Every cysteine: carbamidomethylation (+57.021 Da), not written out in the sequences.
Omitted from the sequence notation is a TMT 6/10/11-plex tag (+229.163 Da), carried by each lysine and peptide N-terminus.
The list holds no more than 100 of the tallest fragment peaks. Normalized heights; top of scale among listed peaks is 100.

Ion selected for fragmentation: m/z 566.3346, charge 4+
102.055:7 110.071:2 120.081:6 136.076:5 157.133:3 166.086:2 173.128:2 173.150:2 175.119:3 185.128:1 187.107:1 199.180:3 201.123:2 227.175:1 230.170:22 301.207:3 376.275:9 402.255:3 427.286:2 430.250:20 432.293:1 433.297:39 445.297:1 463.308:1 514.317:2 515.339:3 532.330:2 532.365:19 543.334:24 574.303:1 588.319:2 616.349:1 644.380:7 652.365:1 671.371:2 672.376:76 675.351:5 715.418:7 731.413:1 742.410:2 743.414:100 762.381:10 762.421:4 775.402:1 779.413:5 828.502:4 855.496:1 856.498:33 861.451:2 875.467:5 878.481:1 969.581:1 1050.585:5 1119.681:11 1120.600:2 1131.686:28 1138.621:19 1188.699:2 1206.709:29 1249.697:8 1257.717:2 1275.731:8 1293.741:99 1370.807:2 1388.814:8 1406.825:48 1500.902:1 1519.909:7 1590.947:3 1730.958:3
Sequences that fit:
- AELEALLSSKDDVGK (0.99)
Formula: C91[13C]12H175N20[15N]3O32
Monoisotopic mass: 2261.3087 Da
Bond coverage: 13 of 14
Protein: Myosin-14 (MYH14, Q7Z406)
Location: 1528-1542
Organism: Homo sapiens
Measured neutral mass: 2261.309 Da
Residues the ladder does not order: none
Labelled peaks: 743.414 (b5), 1293.741 (y8), 672.376 (b4), 1406.825 (y9), 433.297 (y2), 856.498 (b6), 1206.709 (y7), 543.334 (b3), 230.170 (intact tag), 430.250 (b2), 532.365 (y3), 1119.681 (y6), 376.275 (y1), 1275.731 (y8-H2O), 1388.814 (y9-H2O), 102.055 (imm E), 644.380 (a4), 1519.909 (y10), 715.418 (a5), 675.351 (int(SKDD)), 762.421 (y5), 828.502 (a6), 515.339 (a3), 1590.947 (y11), 301.207 (b1), 1730.958 (b12), 199.180 (int(LL-CO)), 157.133 (int(AL-CO)), 402.255 (a2), 514.317 (int(SSK-H2O)), 588.319 (int(KDD)), 1188.699 (y7-H2O), 532.330 (int(SSK)), 173.128 (int(LS-CO)), 427.286 (int(SK-H2O)), 201.123 (int(LS)), 185.128 (int(AL)), 969.581 (b7), 1500.902 (b10), 227.175 (int(LL)), 445.297 (int(SK))

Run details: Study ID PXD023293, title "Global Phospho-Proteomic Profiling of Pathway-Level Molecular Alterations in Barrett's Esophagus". Source organism: Homo sapiens. Sample details: material: esophageal biopsy; multiplexed: Barrett's esophagus, paired adjacent normal and non-Barrett's control biopsies. The sample was digested using trypsin. The instrument used was Q Exactive HF-X. Note that fragments of known charge are reported as if singly charged.